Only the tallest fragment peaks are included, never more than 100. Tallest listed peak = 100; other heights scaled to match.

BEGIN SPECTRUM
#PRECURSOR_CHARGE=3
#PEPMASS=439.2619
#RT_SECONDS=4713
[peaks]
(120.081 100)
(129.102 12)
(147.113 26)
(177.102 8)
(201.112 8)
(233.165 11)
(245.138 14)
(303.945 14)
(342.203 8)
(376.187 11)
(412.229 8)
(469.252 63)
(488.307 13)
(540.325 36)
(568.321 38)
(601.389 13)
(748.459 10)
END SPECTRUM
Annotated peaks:
120.08: F immonium
129.10: y1-H2O+
147.11: y1+
342.20: internal LN[Deamidated]L
376.19: internal FLN[Deamidated]
412.23: b4+
469.25: b5+
488.31: y4+
540.33: a6+
568.32: b6+
601.39: y5+
748.46: y6+
Likeliest peptide: RTPGGVFLN[Deamidated]LLK
P(correct): 95%
Other candidates: n/a
Mods: deamidation on N9 | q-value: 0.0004 | Taxon: Mus musculus | Neutral mass: 1314.764 Da

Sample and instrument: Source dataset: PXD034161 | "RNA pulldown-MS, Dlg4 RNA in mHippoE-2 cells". The sample analysed here came from Mus musculus. Experimental condition: strain: mHippoE-2; material: hippocampal cell line lysate; extract: RNA pulldown, streptavidin-agarose, biotin elution. Protease: trypsin. Instrument of acquisition: Q Exactive HF.